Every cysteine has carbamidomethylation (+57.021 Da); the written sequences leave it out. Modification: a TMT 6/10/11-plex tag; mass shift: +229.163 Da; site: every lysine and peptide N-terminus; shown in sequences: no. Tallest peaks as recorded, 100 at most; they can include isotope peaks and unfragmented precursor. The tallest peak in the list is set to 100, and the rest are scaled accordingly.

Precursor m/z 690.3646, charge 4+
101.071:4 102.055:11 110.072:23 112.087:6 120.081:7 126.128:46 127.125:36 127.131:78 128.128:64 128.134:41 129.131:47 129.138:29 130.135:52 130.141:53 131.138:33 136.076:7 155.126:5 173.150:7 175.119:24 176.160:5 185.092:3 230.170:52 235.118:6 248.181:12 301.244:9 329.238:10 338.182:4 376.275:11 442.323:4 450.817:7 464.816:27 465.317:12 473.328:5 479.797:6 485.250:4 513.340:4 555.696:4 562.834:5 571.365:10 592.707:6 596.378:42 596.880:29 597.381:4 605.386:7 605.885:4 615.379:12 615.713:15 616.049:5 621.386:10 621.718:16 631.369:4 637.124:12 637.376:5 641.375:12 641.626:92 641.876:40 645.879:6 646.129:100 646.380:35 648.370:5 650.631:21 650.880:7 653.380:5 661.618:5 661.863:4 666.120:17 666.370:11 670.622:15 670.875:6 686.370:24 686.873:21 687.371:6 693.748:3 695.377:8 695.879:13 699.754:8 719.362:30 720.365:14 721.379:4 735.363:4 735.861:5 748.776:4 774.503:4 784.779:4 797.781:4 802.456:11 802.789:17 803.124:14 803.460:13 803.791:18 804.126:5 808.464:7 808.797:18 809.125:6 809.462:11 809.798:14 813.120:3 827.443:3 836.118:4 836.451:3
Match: VLEKPPS[+79.9663]PKES[+79.9663]PHFYR [99%]
Chemical formula: C113[13C]12H197N26[15N]3O36P2; Theoretical neutral mass: 2757.4265 Da; Precursor error: +1.0 ppm; Intensity explained: 53%; Backbone bonds with an ion: 10 of 15; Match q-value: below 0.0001; Measured neutral mass: 2757.429 Da; Residues the ladder does not order: P6-S7, P8-S11, P12-H13
Interpreted peaks: reporter ion at 127.131, reporter ion at 128.128, reporter ion at 130.141, cleaved tag at 230.170, reporter ion at 130.135, reporter ion at 129.131, reporter ion at 126.128, b7-H3PO4++ at 596.378, reporter ion at 128.134, reporter ion at 127.125, reporter ion at 131.138, y5 at 719.362, reporter ion at 129.138, b7-H3PO4++ iso1 at 596.880, b4++ at 464.816, y9-H3PO4++ at 686.370, y1 at 175.119, imm(H) at 110.072, y9-H3PO4++ iso1 at 686.873, y5 iso1 at 720.365, b4++ iso1 at 465.317, imm(E) at 102.055, b3 at 571.365, b1 at 329.238, a1 at 301.244, imm(Y) at 136.076, imm(F) at 120.081, imm(R-NH3) at 112.087, y9-H3PO4++ iso2 at 687.371, y9++ iso1 at 735.861, b7-H3PO4++ iso2 at 597.381, y2 at 338.182, y3 at 485.250, y9++ at 735.363, b2 at 442.323, b5++ at 513.340

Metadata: Sample origin: Mus musculus. Recorded for this sample: method: TMT labelled, phosphopeptide enrichment, LC-MS/MS. The digest was prepared with trypsin. Acquired with HCD fragmentation.